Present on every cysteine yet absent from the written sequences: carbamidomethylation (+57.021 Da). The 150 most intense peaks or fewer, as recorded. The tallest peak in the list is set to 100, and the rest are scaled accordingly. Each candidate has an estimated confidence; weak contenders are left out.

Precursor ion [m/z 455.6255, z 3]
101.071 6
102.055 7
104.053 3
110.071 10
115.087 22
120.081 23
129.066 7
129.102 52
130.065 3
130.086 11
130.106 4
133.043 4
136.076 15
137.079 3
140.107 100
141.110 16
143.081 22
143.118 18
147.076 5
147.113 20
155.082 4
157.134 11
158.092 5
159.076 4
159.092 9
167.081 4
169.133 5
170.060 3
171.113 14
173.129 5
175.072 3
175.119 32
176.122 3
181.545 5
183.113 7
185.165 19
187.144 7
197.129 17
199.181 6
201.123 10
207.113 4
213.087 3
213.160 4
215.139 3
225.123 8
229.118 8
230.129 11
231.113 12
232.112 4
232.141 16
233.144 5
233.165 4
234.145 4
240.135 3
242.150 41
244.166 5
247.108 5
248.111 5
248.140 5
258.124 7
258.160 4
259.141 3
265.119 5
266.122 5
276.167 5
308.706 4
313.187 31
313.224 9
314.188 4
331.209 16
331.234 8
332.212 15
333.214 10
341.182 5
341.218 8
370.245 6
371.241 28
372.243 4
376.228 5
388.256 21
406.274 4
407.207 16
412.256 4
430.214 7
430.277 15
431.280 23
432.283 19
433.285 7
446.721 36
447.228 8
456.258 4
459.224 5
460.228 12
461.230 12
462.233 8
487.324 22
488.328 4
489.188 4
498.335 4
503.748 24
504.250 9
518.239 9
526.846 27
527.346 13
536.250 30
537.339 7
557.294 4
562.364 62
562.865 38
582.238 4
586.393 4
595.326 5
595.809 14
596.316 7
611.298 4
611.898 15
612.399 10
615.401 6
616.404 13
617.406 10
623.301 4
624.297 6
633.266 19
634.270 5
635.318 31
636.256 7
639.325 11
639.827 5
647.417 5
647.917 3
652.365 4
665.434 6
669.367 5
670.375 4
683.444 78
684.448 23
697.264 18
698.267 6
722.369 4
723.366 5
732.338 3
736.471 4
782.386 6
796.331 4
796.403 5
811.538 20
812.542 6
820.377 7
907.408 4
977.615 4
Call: AAVAGK[Propionyl]KPVVGK[Propionyl]K [highly likely]
Modified residues: propionylation on K6 and propionylation on K12
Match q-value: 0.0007
Source protein: Large ribosomal subunit protein uL4 (RPL4, P36578)
Residues: 369-381
Protein's organism: Homo sapiens
Measured neutral mass: 1363.855 Da
Stretches of unproven order: none
Peaks accounted for: a2+ = 115.087, y1-H2O+ = 129.102, y1-NH3+ = 130.086, y1-H2O+ 13C = 130.106, b2+ = 143.081, y1+ = 147.113, b3+ = 242.150, y4++ = 244.166, b4+ = 313.187, y2-H2O+ = 313.224, b4+ 13C = 314.188, y2+ = 331.234, int. VGK[Propionyl] = 341.218, y3-H2O+ = 370.245, y3+ = 388.256, y7++ = 406.274, int. VAGK[Propionyl] = 412.256, y4+ = 487.324, y4+ 13C = 488.328, y8++ = 498.335, y9++ = 526.846, y9++ 13C = 527.346, int. PVVGK[Propionyl] = 537.339, y10++ = 562.364, y10++ 13C = 562.865, y5+ = 586.393, y11++ = 611.898, y11++ 13C = 612.399, y12++ = 647.417, y12++ 13C = 647.917, y6+ = 683.444, y6+ 13C = 684.448, y7+ = 811.538, y7+ 13C = 812.542, b10+ = 977.615

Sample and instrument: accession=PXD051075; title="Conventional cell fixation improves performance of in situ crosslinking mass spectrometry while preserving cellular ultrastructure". The study covers Escherichia coli and Homo sapiens. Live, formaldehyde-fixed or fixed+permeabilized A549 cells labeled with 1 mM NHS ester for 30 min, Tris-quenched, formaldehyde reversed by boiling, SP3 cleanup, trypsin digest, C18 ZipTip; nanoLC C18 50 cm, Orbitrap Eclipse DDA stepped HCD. Recorded for this sample: strain: A549; material: cells; treatment: no fixation; dose: 1 mM labeling reagent; time: 30 min labeling; medium: Ham's F-12K with 10% FBS. The sample was digested using trypsin. MS instrument: Orbitrap Eclipse | fragmentation: HCD.